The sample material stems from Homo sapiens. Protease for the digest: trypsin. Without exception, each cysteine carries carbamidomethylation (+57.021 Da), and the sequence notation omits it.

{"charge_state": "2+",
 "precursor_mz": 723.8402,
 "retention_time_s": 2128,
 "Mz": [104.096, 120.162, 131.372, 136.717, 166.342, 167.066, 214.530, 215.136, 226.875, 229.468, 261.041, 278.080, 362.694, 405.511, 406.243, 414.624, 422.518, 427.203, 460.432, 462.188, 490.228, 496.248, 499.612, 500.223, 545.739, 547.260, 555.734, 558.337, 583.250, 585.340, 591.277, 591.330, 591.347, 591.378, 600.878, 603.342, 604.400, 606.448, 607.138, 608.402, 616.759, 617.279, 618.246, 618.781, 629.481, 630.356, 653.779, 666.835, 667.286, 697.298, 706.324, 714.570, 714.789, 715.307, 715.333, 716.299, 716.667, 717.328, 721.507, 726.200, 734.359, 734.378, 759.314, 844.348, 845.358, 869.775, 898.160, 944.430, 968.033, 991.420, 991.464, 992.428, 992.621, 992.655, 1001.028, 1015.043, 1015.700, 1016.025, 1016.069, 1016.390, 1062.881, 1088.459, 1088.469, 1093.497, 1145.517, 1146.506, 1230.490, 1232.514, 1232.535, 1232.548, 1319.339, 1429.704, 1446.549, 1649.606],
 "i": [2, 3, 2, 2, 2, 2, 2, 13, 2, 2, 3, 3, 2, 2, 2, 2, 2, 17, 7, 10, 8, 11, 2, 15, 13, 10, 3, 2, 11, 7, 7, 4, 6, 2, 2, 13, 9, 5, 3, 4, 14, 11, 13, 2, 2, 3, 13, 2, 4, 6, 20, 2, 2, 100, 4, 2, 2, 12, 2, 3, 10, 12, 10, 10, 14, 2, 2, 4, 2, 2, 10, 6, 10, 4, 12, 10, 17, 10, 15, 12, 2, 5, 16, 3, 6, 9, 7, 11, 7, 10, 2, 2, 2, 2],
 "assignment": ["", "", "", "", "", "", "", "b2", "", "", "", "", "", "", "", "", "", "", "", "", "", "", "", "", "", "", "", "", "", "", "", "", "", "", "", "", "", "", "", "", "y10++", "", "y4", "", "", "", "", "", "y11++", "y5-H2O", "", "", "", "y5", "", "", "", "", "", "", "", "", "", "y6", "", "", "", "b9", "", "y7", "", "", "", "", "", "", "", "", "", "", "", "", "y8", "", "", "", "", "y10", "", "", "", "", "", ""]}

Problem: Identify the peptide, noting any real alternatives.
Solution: ITSGPFEPDLY(+79.97)K (0.90)

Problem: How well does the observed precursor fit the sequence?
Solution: Expected m/z 723.8313; deviation +12.4 ppm.

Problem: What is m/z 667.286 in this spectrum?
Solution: For m/z 667.286, the assignment is y11++: the last 11 residues (TSGPFEPDLYK), charge 2+.

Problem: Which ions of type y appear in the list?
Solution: y4, y5, y6, y7, y8, y10 and y11.